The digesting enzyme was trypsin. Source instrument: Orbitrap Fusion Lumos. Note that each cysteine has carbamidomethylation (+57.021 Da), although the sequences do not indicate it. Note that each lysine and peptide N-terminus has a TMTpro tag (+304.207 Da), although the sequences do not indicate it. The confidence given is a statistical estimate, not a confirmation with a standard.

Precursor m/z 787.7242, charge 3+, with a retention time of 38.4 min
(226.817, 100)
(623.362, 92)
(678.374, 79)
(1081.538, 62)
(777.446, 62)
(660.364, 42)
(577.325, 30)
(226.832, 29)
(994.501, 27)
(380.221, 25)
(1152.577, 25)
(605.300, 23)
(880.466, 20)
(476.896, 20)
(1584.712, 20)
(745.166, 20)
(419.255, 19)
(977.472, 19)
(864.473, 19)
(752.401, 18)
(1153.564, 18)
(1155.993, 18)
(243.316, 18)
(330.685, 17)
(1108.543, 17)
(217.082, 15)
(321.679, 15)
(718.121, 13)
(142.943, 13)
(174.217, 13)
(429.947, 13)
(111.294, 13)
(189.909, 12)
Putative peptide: NASTVSEDTASNQEPTLHR
Assignment confidence: 0.99
Mods: only the fixed ones
Chemical formula: C90[13C]7H158N28[15N]2O38
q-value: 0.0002
Order not fixed by the main ion series: A2-S3, E7-D8, P15-R19
Peak labels:
217.082  internal SE
419.255  b1
577.325  b3
623.362  y5
660.364  b4-H2O
678.374  b4
752.401  y6
777.446  b5
864.473  b6
880.466  y7
977.472  y8-NH3
994.501  y8
1081.538  y9
1108.543  b8
1152.577  y10
1584.712  y14